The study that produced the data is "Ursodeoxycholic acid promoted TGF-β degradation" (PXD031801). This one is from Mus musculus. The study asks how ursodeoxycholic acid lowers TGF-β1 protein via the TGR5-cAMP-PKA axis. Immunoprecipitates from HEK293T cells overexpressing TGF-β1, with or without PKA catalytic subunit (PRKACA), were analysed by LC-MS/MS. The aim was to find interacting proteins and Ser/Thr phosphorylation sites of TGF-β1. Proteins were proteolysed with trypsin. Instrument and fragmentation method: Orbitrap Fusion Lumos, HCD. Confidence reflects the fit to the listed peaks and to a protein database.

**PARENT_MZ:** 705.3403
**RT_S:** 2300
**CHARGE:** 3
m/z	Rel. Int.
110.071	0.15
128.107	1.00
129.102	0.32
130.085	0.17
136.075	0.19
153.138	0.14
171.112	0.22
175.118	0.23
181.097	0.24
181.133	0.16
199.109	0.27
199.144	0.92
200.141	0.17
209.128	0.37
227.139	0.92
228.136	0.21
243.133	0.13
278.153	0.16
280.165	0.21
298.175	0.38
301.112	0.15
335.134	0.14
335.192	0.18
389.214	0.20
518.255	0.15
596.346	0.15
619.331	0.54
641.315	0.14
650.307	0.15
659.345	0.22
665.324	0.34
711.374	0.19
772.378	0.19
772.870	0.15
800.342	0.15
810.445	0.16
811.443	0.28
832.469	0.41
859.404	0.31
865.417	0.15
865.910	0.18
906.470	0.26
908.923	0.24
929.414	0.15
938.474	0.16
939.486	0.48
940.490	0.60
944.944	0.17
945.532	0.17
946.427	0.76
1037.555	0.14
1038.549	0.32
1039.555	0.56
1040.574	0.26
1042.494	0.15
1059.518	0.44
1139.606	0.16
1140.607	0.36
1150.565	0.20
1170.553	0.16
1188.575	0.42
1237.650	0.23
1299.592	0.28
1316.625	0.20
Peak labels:
110.071 H immonium
128.107 a1
129.102 y1-H2O
130.085 y1-NH3
171.112 int GL
199.144 a2
209.128 b2-H2O
227.139 b2
243.133 int EL
280.165 b3-H2O
298.175 b3
301.112 int GEGG
389.214 y3
518.255 y4
650.307 y11-NH3++
665.324 y5
772.378 y14++
859.404 y7
865.417 y16++
865.910 y16++ M+1
908.923 y17++
929.414 y8-NH3
946.427 y8
1042.494 y9-NH3
1059.518 y9
1150.565 b12-H2O
1170.553 y10-H2O
1188.575 y10
1299.592 y11-NH3
1316.625 y11
First choice: [Acetyl]-LAASGEGGLQELSGHFENQK (confidence 0.80); else anything else (confidence 0.20)